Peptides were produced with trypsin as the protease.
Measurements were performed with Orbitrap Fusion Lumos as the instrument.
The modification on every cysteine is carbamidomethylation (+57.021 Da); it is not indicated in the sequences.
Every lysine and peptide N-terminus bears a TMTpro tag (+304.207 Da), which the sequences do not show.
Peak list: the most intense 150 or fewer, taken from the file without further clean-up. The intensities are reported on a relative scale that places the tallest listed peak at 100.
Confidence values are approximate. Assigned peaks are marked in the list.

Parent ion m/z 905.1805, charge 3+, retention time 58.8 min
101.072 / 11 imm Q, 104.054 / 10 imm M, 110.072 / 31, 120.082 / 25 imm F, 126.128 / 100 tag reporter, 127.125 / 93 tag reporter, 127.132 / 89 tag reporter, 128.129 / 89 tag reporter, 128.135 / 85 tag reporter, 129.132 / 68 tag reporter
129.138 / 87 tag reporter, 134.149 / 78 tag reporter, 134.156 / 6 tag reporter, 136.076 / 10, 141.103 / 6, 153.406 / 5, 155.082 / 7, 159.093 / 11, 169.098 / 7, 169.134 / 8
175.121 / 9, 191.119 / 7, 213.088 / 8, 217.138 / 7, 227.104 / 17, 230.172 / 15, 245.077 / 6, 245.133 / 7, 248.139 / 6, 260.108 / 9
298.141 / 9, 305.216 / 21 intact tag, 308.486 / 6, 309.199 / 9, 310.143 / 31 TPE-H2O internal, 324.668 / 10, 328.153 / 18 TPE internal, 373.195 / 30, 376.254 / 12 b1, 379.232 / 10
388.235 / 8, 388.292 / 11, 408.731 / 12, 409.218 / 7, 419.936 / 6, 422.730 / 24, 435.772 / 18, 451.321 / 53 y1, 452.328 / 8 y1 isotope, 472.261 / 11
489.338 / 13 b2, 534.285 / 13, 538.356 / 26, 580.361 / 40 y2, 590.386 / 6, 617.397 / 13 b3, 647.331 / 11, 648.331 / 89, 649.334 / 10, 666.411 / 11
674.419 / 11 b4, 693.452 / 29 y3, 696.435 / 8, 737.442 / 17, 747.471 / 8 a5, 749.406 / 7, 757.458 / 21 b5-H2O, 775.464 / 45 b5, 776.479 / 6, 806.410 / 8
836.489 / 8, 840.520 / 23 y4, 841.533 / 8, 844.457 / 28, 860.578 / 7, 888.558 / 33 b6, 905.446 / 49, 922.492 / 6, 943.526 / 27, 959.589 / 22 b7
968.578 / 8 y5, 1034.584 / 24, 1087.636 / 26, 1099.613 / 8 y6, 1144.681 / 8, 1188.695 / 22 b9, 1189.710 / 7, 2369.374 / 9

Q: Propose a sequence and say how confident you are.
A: ALQGTIAQTPETVMQFLEK (99%)

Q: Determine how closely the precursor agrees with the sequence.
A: Theory gives m/z 905.1745; the error is then +6.6 ppm.

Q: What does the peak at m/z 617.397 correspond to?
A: m/z: 617.397 | Ion: b3 | Description: the first 3 residues (ALQ), charge 1+

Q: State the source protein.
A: Mitochondrial intermediate peptidase (Mipep, A6H611), residues 303 to 321.